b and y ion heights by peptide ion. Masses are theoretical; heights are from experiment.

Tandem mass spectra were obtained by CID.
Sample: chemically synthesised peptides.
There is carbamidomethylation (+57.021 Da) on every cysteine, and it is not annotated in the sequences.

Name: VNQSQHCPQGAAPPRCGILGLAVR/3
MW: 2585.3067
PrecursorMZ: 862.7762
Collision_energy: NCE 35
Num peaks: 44
342.177 2 b3
347.667 1 b6 2+
429.209 2 b4
458.309 2 y4
515.330 2 y5
540.238 2 b9 2+
557.268 3 b5
557.829 5 y10 2+
568.749 1 b10 2+
604.267 2 b11 2+
606.356 4 y11 2+
628.414 3 y6
639.786 2 b12 2+
654.882 68 y12 2+
688.312 2 b13 2+
690.401 21 y13 2+
694.327 14 b6
725.919 4 y14 2+
741.498 5 y7
754.430 24 y15 2+
798.520 7 y8
814.889 4 b15 2+
818.459 25 y16 2+
854.357 30 b7
866.986 17 y17 2+
923.415 2 b17 2+
947.001 100 y18 2+
951.410 3 b8
958.550 5 y9
1015.530 94 y19 2+
1036.499 4 b19 2+
1065.010 8 b20 2+
1079.469 28 b9
1114.651 6 y10
1121.552 2 b21 2+
1123.076 41 y21 2+
1136.490 2 b10
1157.071 4 b22 2+
1187.105 9 y22 2+
1206.605 10 b23 2+
1207.527 11 b11
1244.126 3 y23 2+
1278.564 16 b12
1308.757 1 y12

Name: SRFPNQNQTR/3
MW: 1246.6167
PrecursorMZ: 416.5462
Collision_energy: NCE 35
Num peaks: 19
175.119 22 y1
244.140 17 b2
259.638 17 y4 2+
276.167 44 y2
301.656 56 b5 2+
323.667 33 y5 2+
365.685 89 b6 2+
391.209 33 b3
404.225 94 y3
422.707 11 b7 2+
429.215 11 y7 2+
486.736 39 b8 2+
488.262 6 b4
502.749 28 y8 2+
518.268 100 y4
537.260 17 b9 2+
602.305 33 b5
646.327 17 y5
730.363 6 b6

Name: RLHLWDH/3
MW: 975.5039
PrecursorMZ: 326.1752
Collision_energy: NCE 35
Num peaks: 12
156.077 25 y1
204.129 29 b3 2+
260.671 10 b4 2+
270.192 19 b2
271.104 15 y2
285.637 71 y4 2+
354.167 11 y5 2+
407.251 100 b3
411.224 20 b6 2+
457.183 50 y3
520.335 8 b4
570.267 21 y4

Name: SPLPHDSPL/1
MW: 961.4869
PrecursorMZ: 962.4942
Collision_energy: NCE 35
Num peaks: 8
532.288 5 b5
568.273 8 y5
647.315 36 b6
665.325 100 y6
734.347 57 b7
778.409 23 y7
831.400 20 b8
875.462 3 y8